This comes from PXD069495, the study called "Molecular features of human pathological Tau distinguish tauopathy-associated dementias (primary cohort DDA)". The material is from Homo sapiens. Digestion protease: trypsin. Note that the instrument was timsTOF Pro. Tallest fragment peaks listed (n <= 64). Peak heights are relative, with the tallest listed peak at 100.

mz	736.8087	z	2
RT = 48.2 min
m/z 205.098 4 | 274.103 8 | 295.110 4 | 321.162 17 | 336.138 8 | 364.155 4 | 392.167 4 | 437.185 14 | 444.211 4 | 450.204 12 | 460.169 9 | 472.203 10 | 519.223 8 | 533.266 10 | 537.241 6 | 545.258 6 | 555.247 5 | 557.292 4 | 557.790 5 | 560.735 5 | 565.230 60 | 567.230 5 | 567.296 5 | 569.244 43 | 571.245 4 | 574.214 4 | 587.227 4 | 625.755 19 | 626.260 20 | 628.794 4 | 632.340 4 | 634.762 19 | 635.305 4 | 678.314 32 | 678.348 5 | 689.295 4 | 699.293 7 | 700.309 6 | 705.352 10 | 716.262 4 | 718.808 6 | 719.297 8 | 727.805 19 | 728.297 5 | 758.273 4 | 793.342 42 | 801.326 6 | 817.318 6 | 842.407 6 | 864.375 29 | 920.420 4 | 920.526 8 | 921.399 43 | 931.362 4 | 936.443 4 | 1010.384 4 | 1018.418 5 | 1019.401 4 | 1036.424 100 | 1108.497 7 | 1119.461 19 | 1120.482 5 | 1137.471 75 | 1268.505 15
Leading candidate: GFMTN[Deamidated]GADIDEC[Propionamide]K
Match probability: 99%
Could also be: nothing close
PTMs: deamidation on N5 and propionamide on C12; Elemental formula: C60H93N15O24S2; Matched intensity: 74%; Cleavages seen: 10 of 12; Protein match: Fibrillin-1 (FBN1, P35555); Measured neutral mass: 1471.603 Da
Peaks accounted for: 1036.424 = y9 | 1137.471 = y10 | 565.230 = y4 | 921.399 = y8 | 569.244 = y10++ | 793.342 = y6 | 678.314 = y5 | 864.375 = y7 | 626.260 = y11-H2O++ 13C | 634.762 = y11++ | 727.805 = prec-H2O++ | 1119.461 = y10-H2O | 625.755 = y11-H2O++ | 321.162 = y2 | 1268.505 = y11 | 437.185 = b4 | 450.204 = y3 | 336.138 = b3 | 274.103 = int TN[Deamidated]G | 699.293 = y12-H2O++ | 728.297 = prec-NH3++ | 1018.418 = y9-H2O | 560.735 = y10-NH3++ | 1019.401 = y9-NH3 | 205.098 = b2